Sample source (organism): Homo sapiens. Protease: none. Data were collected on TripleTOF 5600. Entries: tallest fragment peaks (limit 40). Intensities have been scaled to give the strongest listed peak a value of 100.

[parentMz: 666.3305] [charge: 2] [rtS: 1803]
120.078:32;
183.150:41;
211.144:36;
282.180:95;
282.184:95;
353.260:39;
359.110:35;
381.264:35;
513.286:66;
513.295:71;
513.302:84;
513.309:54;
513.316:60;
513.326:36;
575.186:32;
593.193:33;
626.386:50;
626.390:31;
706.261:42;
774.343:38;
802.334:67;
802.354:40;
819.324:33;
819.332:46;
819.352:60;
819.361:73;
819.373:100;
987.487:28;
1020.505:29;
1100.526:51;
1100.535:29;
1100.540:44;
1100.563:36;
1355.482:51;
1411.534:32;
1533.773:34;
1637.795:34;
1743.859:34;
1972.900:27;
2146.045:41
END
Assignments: 282.180 internal PIA, 513.302 y6, 802.334 b7-NH3, 819.352 b7, 1100.526 b10, 626.386 y7
Peptide candidates: {"DENSM[Oxidation]LIPIAVGG": "90%"}
PTMs: oxidation on M5
Formula: C56H94N14O21S
Theoretical neutral mass: 1330.6439 Da
Matched intensity: 21%
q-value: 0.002
Precursor neutral mass: 1330.646 Da